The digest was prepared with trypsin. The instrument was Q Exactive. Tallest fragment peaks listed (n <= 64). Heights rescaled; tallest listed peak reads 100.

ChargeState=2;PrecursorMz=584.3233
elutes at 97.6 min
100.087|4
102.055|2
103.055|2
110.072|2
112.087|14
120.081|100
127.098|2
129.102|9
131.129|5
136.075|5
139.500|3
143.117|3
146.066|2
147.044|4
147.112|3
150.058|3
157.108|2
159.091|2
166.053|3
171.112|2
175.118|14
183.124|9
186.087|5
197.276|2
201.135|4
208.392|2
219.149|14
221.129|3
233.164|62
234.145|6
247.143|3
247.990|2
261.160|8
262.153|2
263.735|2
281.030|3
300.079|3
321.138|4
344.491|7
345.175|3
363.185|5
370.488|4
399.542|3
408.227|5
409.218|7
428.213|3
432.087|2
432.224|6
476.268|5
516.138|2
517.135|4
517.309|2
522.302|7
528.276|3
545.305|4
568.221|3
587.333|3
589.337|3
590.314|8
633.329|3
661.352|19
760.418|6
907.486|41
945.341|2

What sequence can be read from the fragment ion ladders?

The uncharged mass of the precursor at m/z 584.3233 (2+) is 1166.632 Da.

y ions: C-terminus first, starting mass water plus a proton (19.018):
y1 147.112: +128.094 = K
y2 234.145: +87.033 = S
y3 363.185: +129.040 = E
y4 476.268: +113.083 = L/I
y5 590.314: +114.046 = N
y6 661.352: +71.038 = A
y7 760.418: +99.066 = V
y8 907.486: +147.068 = F
Going from the last y ion to the whole peptide (MH+): 260.15 = a gap, perhaps F + L/I

With a proton (1.007) as the starting point, the b ladder from the N-terminus reads:
b2 261.160: +260.153 = a gap, perhaps F + L/I
b3 408.227: +147.067 = F

From these steps alone: {260.153}FVANLESK. Leu and Ile weigh the same, so both are written L.

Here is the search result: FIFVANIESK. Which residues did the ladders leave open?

Gap 260.153 -> FI (260.152)
Total: 1166.634 Da calculated, 1166.632 Da from the precursor.

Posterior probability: 99%
Interpreted peaks:
102.055  Imm-E
120.081  Imm-F
129.102  y1-H2O
143.117  internal-VA-CO
147.112  y1
171.112  internal-VA
186.087  internal-AN
219.149  internal-FV-CO
233.164  a2
234.145  y2
247.143  internal-FV
261.160  b2
345.175  y3-H2O
363.185  y3
408.227  b3
428.213  internal-ANIE
432.224  internal-FVAN
476.268  y4
590.314  y5
661.352  y6
760.418  y7
907.486  y8